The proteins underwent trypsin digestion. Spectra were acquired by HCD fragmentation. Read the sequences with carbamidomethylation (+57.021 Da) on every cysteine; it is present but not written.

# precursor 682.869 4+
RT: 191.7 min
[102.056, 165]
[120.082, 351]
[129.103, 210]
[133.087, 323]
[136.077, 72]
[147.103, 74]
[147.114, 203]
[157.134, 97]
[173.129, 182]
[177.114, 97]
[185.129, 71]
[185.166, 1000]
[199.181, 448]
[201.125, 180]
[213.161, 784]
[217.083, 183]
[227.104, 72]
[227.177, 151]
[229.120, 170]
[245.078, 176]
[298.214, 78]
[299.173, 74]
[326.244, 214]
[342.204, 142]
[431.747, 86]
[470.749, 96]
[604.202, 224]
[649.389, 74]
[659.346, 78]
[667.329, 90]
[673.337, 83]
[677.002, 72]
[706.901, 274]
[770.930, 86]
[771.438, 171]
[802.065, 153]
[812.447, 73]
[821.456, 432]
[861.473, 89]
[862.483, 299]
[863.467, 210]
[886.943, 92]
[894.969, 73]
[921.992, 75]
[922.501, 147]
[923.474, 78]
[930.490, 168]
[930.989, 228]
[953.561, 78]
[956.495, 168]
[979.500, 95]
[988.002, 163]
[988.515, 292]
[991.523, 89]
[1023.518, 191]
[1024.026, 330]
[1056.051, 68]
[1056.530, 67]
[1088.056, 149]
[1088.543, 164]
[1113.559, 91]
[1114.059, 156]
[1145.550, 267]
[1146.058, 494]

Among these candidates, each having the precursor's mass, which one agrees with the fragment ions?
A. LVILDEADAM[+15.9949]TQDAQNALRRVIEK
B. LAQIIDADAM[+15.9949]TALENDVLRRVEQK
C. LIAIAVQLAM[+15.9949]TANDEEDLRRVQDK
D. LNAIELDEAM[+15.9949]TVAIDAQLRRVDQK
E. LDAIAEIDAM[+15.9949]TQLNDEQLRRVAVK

Final answer: A, LVILDEADAM[+15.9949]TQDAQNALRRVIEK. Matched b and y ions stand at 13 for A, 3 for B, 3 for C, 3 for D and 2 for E.

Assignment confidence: 99%
Peak labels: a2 185.166; b2 213.161; y20++ 13C 1146.058; y14++ 821.456; y18++ 13C 1024.026; y12++ 706.901; y20++ 1145.550; y16++ 13C 930.989; b3 326.244; y1-H2O 129.103; y1 147.114; y18++ 1023.518; y16++ 930.490; Imm-E 102.056; y17++ 988.002; y20-CH4SO++ 13C 1114.059; y19++ 1088.056; b9-H2O 922.501; int ILD 342.204; y17-NH3++ 979.500; y20-CH4SO++ 1113.559; y18-CH4SO++ 991.523; y13++ 770.930; y16-NH3++ 921.992; y11++ 649.389; int NAL 299.173; y15++ 894.969; y14-H2O++ 812.447; y19-CH4SO++ 1056.051